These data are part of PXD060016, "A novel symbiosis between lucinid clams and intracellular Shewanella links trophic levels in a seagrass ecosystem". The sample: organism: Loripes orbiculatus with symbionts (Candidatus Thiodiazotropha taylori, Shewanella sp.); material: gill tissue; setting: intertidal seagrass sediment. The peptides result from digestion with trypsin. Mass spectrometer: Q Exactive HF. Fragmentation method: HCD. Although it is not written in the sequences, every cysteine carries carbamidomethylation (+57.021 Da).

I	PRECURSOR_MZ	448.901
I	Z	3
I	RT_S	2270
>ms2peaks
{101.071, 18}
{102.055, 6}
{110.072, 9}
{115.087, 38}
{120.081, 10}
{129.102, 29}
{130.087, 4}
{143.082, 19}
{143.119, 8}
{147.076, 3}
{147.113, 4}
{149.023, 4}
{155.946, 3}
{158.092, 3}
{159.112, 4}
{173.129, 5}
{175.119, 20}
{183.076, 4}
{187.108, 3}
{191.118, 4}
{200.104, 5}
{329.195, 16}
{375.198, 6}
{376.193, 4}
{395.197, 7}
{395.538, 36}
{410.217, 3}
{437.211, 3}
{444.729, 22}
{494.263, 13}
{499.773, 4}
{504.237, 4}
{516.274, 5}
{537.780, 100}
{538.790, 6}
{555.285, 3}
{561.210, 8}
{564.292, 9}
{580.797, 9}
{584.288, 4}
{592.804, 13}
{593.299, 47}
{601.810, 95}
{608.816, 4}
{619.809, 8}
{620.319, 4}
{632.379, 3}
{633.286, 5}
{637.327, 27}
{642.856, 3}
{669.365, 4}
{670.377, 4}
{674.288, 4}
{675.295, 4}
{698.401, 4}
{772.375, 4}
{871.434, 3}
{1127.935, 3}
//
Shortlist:
1. AAQSVVREEAER	high, 99%
Mods: none
Elemental formula: C54H93N19O21
Calculated mass: 1343.6793 Da
Intensity explained: 65%
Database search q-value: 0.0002
From protein: Small ribosomal subunit protein uS2 (rpsB, A0A9E4KF11)
Location: 70-81
Residues whose order the peaks leave open: A10-E11
Annotation:
101.071 imm Q
102.055 imm E
115.087 a2
143.082 b2
158.092 y1-NH3
159.112 int(SV-CO)
175.119 y1
187.108 int(SV)
200.104 int(AQ)
375.198 y3
395.197 y6++
444.729 y7++
494.263 y8++
504.237 y4
537.780 y9++
592.804 y10-H2O++
593.299 y10-NH3++
601.810 y10++
633.286 y5
637.327 y11++
871.434 y7-NH3